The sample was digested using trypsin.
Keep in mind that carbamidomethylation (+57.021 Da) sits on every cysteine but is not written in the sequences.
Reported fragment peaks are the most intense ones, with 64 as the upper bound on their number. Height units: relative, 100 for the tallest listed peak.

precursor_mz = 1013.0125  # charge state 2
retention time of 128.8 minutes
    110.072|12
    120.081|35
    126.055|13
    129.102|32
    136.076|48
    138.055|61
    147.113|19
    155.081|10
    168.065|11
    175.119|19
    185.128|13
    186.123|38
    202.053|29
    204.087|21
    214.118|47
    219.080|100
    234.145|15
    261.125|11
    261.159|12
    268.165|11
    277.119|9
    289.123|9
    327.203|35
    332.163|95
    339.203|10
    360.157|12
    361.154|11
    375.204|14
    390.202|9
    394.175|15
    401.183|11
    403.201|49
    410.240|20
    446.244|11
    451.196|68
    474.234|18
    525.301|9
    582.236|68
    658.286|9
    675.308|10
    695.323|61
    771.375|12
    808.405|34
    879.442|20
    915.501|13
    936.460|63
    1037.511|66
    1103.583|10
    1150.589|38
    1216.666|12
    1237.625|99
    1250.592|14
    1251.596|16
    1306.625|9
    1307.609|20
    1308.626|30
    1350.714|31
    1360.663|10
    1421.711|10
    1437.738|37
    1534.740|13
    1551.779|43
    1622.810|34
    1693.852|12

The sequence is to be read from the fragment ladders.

The neutral mass of the precursor (m/z 1013.0125, 2+) is 2024.010 Da.

y series, reading in from the C-terminus, initial value water plus a proton (19.018):
y1 147.113: +128.095 = K
y2 234.145: +87.032 = S
y3 394.175: +160.030 = C(+57.02)
y4 451.196: +57.021 = G
y5 582.236: +131.040 = M
y6 695.323: +113.087 = L/I
y7 808.405: +113.082 = L/I
y8 879.442: +71.037 = A
y9 936.460: +57.018 = G
y10 1037.511: +101.051 = T
y11 1150.589: +113.078 = L/I
y12 1237.625: +87.036 = S
y13 1350.714: +113.089 = L/I
y14 1437.738: +87.024 = S
y15 1551.779: +114.041 = N
y16 1622.810: +71.031 = A
y17 1693.852: +71.042 = A
Gap from the last y ion to MH+: 331.17 = residues not identified by this step

b ladder, starting at 1.007 for a proton, read from the N-terminus:
b2 219.080: +218.073 = maybe A + M(+15.99), or M + S; order not shown
b3 332.163: +113.083 = L/I
b4 403.201: +71.038 = A
b5 474.234: +71.033 = A
b7 675.308: +201.074 = maybe N + S; order not shown

That gives <218.073>LAANSLSLTGALLMGCSK; these steps do not settle the rest. L stands for leucine or isoleucine, which have the same mass.

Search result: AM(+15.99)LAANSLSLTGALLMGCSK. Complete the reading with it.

218.073 Da is AM(+15.99), whose residues add up to 218.073.
The peptide's calculated mass is 2024.010 Da.

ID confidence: 0.99
Matched peaks: 219.080 [b2], 1237.625 [y12], 332.163 [b3], 451.196 [y4], 582.236 [y5], 1037.511 [y10], 936.460 [y9], 695.323 [y6], 403.201 [b4], 1551.779 [y15], 1150.589 [y11], 1437.738 [y14], 808.405 [y7], 1622.810 [y16], 129.102 [y1-H2O], 1350.714 [y13], 879.442 [y8], 410.240 [b5-CH4SO], 147.113 [y1], 474.234 [b5], 234.145 [y2], 394.175 [y3], 375.204 [a4], 1534.740 [y15-NH3], 185.128 [int LA], 771.375 [b8-NH3], 1693.852 [y17], 268.165 [b3-CH4SO], 446.244 [a5], 261.125 [int M(+15.99)L], 339.203 [b4-CH4SO], 155.081 [b2-CH4SO], 675.308 [b7], 658.286 [b7-NH3]